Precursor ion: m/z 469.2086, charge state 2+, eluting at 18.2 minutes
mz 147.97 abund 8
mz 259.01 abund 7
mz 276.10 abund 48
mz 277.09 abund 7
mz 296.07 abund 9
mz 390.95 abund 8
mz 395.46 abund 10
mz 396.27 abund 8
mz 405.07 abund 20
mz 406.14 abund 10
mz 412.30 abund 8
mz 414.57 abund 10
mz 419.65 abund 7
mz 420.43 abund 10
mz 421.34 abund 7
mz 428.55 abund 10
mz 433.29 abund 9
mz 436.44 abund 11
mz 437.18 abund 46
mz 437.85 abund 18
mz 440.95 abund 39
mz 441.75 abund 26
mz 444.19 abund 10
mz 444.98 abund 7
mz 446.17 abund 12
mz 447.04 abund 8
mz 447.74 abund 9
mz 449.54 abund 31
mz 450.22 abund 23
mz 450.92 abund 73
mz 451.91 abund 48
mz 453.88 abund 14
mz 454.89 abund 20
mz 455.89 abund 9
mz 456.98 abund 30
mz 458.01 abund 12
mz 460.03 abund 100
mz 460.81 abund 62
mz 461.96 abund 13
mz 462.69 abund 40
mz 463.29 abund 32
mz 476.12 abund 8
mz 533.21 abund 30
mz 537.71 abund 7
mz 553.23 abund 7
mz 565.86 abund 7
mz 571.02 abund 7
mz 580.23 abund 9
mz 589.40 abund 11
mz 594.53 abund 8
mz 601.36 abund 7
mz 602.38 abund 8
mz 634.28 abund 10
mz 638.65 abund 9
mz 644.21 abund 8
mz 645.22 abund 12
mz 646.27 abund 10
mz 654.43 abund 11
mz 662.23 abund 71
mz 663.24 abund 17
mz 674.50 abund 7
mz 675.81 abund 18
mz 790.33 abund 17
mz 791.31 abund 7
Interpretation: M(ox)QEAWKE (99%)
Chemical formula: C40H60N10O14S
Calculated monoisotopic mass: 936.4011 Da
Precursor error: +1.6 ppm
Cleavages seen: 4 of 6
Observed mass: 936.403 Da
Annotated peaks:
- 147.97: y1
- 533.21: y4
- 662.23: y5
- 405.07: b3
- 476.12: b4
- 444.19: y3-H2O
- 259.01: b2-NH3
- 644.21: b5-H2O
- 276.10: y2 or b2
- 645.22: b5-NH3 or y5-NH3
- 790.33: y6 or b6
- 460.03: parent-H2O^2
- 663.24: y5 13C

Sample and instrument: Recorded for this sample: run type: standard; material: synthetic tryptic peptide pool. The peptide ions were fragmented by CID; the mass spectrometer was Orbitrap Fusion ETD. Fragment m/z values are accurate only to about 0.5. The sample consists of synthetic peptides.